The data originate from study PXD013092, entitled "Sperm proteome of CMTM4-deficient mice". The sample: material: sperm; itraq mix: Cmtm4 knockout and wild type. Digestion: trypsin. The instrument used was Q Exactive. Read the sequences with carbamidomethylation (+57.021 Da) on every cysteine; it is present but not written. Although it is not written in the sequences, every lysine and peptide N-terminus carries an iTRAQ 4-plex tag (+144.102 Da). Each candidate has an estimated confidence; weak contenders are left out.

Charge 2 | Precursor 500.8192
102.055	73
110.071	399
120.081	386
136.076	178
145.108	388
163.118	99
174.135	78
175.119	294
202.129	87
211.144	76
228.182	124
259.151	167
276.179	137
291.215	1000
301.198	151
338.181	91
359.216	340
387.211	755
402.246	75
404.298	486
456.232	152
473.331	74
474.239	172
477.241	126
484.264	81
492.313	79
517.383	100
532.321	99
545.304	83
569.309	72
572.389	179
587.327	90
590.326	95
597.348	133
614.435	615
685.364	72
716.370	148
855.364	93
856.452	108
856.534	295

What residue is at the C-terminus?
K = lysine.

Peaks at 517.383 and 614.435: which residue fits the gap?
For a gap of 97.052, the match is proline (P), with residue mass 97.053.

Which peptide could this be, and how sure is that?
GGQPLLK
P(correct): 90%

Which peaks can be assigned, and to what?
291.22 y(1); 404.30 y(2); 517.38 y(3); 614.44 y(4); 202.13 b(1); 259.15 b(2); 387.21 b(3); 484.26 b(4); 597.35 b(5); 174.14 a(1); 359.22 a(3); 492.31 precursor-NH3++; 211.14 internal PL; 145.11 tag ion

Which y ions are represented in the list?
y1, y2, y3 and y4.

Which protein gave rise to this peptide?
Neprilysin (Mme, Q61391), residues 153 to 159.

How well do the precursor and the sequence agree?
The calculated m/z is 500.8233, so the error is -8.2 ppm.

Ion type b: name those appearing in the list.
b1, b2, b3, b4 and b5.